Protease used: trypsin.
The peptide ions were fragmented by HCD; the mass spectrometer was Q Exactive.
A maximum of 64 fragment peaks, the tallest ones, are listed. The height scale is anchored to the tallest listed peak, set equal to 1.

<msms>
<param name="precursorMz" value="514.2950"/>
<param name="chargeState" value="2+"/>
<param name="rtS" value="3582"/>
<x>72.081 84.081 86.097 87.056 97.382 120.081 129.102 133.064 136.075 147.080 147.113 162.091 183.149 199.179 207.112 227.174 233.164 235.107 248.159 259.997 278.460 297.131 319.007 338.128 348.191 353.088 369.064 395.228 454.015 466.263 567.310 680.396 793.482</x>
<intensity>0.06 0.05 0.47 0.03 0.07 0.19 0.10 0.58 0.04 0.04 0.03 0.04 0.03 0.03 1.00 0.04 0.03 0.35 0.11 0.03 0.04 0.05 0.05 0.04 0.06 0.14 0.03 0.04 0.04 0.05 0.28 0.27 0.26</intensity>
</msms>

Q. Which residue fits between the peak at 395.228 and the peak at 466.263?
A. Gap of 71.035 observed, consistent with residue mass 71.037 for alanine (A).

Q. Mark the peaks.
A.
- 147.113: y1
- 248.159: y2
- 395.228: y3
- 466.263: y4
- 567.310: y5
- 680.396: y6
- 793.482: y7
- 235.107: b2
- 348.191: b3
- 129.102: y1-H2O
- 207.112: a2
- 199.179: internal-LL-CO
- 227.174: internal-LL
- 84.081: imm. K-NH3
- 86.097: imm. L/I
- 120.081: imm. F

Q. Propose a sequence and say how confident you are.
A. SFLLTAFTK
ID confidence: 99%
Other contenders: nothing close

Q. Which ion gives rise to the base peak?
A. m/z 207.112 is assigned as a2, that is, the first 2 residues (SF), charge 1+, minus CO.